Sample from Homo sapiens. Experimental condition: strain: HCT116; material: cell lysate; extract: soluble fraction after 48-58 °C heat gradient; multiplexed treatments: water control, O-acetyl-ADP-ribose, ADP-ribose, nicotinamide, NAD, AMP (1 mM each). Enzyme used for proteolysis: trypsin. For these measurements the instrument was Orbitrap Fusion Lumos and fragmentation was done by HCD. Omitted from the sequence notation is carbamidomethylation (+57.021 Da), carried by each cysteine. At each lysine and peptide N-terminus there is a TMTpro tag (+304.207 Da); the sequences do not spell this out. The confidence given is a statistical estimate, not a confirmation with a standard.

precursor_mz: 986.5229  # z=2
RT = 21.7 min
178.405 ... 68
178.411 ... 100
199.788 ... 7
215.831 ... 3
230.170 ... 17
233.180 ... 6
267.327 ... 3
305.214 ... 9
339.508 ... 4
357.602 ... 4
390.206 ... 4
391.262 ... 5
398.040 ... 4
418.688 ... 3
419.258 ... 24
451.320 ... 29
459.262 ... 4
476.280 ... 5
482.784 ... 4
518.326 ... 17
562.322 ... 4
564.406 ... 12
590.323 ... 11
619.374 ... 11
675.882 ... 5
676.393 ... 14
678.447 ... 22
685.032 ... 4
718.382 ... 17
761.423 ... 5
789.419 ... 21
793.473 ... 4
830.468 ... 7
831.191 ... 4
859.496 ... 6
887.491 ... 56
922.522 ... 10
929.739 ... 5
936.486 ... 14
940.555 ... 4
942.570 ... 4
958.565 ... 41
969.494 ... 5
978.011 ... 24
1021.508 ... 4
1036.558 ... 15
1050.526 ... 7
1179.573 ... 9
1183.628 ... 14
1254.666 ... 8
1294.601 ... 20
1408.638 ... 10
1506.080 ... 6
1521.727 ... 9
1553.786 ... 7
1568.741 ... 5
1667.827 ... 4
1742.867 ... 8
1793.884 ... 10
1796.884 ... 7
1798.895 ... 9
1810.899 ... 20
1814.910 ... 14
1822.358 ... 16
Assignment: NGNQAFNEDNLK
Match confidence: 0.99
Modifications: only the fixed ones; Molecular formula: C72[13C]14H136N20[15N]4O28; Theoretical neutral mass: 1971.0307 Da; Explained intensity: 38%; Backbone bonds with an ion: 11 of 11; Protein match: Ragulator complex protein LAMTOR2 (LAMTOR2, Q9Y2Q5); Residues: 59-70; Residues the ladder does not order: none
Peak assignments: y1 = 451.320 | precursor-NH3++ = 978.011 | b1 = 419.258 | y3 = 678.447 | b5 = 789.419 | b9 = 1294.601 | b4 = 718.382 | y6 = 1036.558 | b6 = 936.486 | y7 = 1183.628 | y2 = 564.406 | b3 = 590.323 | y5 = 922.522 | b10 = 1408.638 | b11 = 1521.727 | whole tag = 305.214 | b8 = 1179.573 | y8 = 1254.666 | b7 = 1050.526 | y11 = 1553.786 | a5 = 761.423 | b2 = 476.280 | a1 = 391.262 | y4 = 793.473 | a3 = 562.322